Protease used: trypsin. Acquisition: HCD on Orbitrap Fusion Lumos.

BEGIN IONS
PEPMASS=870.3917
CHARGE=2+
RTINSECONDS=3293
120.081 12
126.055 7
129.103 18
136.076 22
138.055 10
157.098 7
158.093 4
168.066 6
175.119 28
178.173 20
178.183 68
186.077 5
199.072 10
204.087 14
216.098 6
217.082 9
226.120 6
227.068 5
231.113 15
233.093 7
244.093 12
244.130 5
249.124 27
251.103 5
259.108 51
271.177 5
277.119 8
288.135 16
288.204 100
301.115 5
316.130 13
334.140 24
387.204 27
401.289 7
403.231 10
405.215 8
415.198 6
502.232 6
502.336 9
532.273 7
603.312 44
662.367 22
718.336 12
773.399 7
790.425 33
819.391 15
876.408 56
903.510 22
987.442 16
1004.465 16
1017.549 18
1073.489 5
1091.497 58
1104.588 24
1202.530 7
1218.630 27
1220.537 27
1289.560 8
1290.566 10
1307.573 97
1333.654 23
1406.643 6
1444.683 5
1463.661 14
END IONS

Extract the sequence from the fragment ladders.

The precursor is at m/z 870.3917, its charge is 2+, and its neutral mass is 1738.769 Da.

y series | from C-terminus | start H2O + H+ (19.018):
y1 175.119: +156.101 = R
y2 288.204: +113.085 = L/I
y3 403.231: +115.027 = D
y4 532.273: +129.042 = E
y5 603.312: +71.039 = A
y6 718.336: +115.024 = D
y7 819.391: +101.055 = T
y8 876.408: +57.017 = G
y9 1004.465: +128.057 = Q
y10 1091.497: +87.032 = S
y11 1220.537: +129.040 = E
y12 1307.573: +87.036 = S
y13 1406.643: +99.070 = V
y14 1463.661: +57.018 = G
MH+ exceeds the last y ion by 276.12, corresponding to possibly E + F (order not shown)

b ladder, starting at 1.007 for a proton, read from the N-terminus:
b2 277.119: +276.112 = possibly E + F (order not shown)
b3 334.140: +57.021 = G

Reading, N- to C-terminus: {276.112}GVSESQGTDAEDLR (unresolved stretches are given as masses). Leu and Ile weigh the same, so both are written L.

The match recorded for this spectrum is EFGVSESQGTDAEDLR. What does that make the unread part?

EF accounts for the 276.112 gap (calc. 276.111).
Its calculated mass is 1738.765 Da, and the precursor gives 1738.769.

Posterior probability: 99%
Annotated peaks: 120.081 -> imm F, 129.103 -> internal GV-CO, 157.098 -> internal GV, 158.093 -> y1-NH3, 175.119 -> y1, 199.072 -> internal SE-H2O, 216.098 -> internal SQ, 217.082 -> internal SE, 226.120 -> internal GVS-H2O, 244.130 -> internal GVS, 249.124 -> a2, 259.108 -> b2-H2O, 271.177 -> y2-NH3, 277.119 -> b2, 288.204 -> y2, 316.130 -> b3-H2O, 334.140 -> b3, 403.231 -> y3, 415.198 -> b4-H2O, 502.232 -> b5-H2O, 532.273 -> y4, 603.312 -> y5, 718.336 -> y6, 819.391 -> y7, 876.408 -> y8, 987.442 -> y9-NH3, 1004.465 -> y9, 1073.489 -> y10-H2O, 1091.497 -> y10, 1202.530 -> y11-H2O, 1220.537 -> y11, 1289.560 -> y12-H2O, 1290.566 -> y12-H2O isotope, 1307.573 -> y12, 1406.643 -> y13, 1463.661 -> y14